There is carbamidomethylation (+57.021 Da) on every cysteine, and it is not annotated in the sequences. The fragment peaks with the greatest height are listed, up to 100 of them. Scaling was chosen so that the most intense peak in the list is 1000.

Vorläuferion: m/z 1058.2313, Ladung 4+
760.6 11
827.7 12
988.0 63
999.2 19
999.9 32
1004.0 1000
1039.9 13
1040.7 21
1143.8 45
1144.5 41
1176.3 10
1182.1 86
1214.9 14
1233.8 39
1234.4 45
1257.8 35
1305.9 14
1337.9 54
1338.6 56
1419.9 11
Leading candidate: SMPGSAGVNPYAQM[Oxidation]IEDADGLDKVEHLQDHPNEDLYEK picked at isotope +1 0.35; alternatively something unlisted 0.65
Observed mass: 4228.896 Da (M+1 peak)
Peak labels: 1004.0 (b(20) 2+), 1337.9 (y(36) 3+), 1143.8 (y(29) 3+)

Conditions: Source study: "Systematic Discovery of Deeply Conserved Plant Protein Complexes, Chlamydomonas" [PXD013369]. The biological material was derived from Chlamydomonas reinhardtii. Recorded for this sample: run type: fraction series; material: whole cells; fraction: 50. Protease used: trypsin. Ions fragmented via CID. Low-resolution MS/MS; allow 0.5 m/z on fragment masses.